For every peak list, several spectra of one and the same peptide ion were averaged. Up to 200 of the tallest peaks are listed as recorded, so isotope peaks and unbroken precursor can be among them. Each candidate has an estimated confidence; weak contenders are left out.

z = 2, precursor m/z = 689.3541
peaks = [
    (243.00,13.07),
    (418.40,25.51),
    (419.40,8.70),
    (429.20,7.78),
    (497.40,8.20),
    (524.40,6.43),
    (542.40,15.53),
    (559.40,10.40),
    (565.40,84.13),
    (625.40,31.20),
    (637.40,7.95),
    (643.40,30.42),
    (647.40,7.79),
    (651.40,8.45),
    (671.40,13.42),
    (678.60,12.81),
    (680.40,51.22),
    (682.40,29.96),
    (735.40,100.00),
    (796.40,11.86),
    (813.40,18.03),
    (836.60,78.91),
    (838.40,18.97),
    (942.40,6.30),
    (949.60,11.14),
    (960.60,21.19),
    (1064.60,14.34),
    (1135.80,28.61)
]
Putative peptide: LEADLTGLFNER
Probability: 99%
Calculated monoisotopic mass: 1376.6936 Da | Cleavages seen: 8 of 11 | Stretches of unproven order: L1-E2, N10-R12
Interpreted peaks:
- y3, 418.40
- y4, 565.40
- y5, 678.60
- y6, 735.40
- y7, 836.60
- y8, 949.60
- y9, 1064.60
- y10, 1135.80
- b2, 243.00
- b4, 429.20
- b5, 542.40
- b6, 643.40
- b8, 813.40
- b9, 960.60
- y10-H2O(2+), 559.40
- b5-H2O, 524.40
- b6-H2O, 625.40
- b7-H2O, 682.40
- b9-H2O, 942.40
- precursor-H2O(2+), 680.40
- y3+i, 419.40

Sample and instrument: The origin of the sample is Danio rerio. Fragmentation technique: CID. The fragment scans are low resolution (about ±0.5 m/z).